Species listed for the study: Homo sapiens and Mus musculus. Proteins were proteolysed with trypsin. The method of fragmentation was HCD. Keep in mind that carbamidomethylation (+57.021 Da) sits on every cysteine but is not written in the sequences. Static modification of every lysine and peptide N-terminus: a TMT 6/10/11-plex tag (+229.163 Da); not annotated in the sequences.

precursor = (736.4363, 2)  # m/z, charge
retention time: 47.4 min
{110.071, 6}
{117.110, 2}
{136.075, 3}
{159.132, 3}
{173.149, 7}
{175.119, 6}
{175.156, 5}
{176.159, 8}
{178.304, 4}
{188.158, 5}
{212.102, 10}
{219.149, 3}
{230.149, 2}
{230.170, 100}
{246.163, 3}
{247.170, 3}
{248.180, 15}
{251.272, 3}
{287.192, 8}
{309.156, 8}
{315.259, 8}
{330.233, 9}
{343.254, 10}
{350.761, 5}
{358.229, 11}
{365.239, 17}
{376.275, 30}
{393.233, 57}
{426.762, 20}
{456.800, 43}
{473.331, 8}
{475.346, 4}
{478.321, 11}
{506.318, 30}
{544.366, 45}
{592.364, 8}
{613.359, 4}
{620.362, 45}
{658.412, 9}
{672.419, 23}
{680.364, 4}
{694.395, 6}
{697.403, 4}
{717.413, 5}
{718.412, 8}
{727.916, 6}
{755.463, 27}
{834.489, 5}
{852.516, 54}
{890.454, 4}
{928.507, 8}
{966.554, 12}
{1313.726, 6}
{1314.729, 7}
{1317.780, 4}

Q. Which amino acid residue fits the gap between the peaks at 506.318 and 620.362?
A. The residue matching the gap of 114.044 is asparagine (N), residue mass 114.043.

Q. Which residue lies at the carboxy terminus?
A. Lysine, K.

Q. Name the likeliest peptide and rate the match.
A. YINPPNPAK
Assignment confidence: 99%
Other contenders: none close

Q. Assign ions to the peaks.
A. [(136.075, "Imm-Y"), (212.102, "int(NP)"), (230.170, "cleaved tag"), (309.156, "int(NPP)"), (365.239, "a1"), (376.275, "y1"), (393.233, "b1"), (426.762, "y6++"), (478.321, "a2"), (506.318, "b2"), (544.366, "y3"), (592.364, "a3"), (620.362, "b3"), (658.412, "y4"), (717.413, "b4"), (755.463, "y5"), (852.516, "y6"), (928.507, "b6"), (966.554, "y7")]